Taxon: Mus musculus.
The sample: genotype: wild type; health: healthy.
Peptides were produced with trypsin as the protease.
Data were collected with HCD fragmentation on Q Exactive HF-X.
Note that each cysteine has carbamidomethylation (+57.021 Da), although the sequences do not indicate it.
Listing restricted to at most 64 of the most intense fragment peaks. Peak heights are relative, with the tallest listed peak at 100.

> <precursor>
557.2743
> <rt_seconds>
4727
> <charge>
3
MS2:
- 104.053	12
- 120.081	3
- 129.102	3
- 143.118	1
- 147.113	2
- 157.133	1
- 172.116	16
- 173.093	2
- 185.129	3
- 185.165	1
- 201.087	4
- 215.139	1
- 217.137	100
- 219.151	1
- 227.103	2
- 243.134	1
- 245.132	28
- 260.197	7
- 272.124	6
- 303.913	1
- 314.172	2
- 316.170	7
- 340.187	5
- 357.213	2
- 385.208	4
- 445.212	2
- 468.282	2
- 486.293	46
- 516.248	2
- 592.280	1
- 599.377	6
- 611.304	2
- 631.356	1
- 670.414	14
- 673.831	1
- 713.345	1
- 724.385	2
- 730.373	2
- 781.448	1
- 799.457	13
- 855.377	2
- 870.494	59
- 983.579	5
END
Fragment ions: 147.11 = y1 | 855.38 = y9 | 592.28 = y12++ | 713.35 = y14++ | 245.13 = b2 | 129.10 = y1-H2O | 217.14 = a2 | 104.05 = Imm-M
Call: MLELSQLGHMDGPGGK
Probability correct: 0.90
Theoretical neutral mass: 1668.7964 Da
Matched intensity: 39%
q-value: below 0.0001
Protein: Gasdermin-C3 (Gsdmc3, Q8CB12)
Location: 320-335
Species: Mus musculus
Observed mass: 1668.801 Da
Likely interfering peptide: MIAEAIPELK, 2+, precursor 557.81. Ions: 260.20 = y2 | 316.17 = b3 | 445.21 = b4 | 486.29 = y4 | 516.25 = b5 | 599.38 = y5 | 670.41 = y6 | 799.46 = y7 | 870.49 = y8 | 983.58 = y9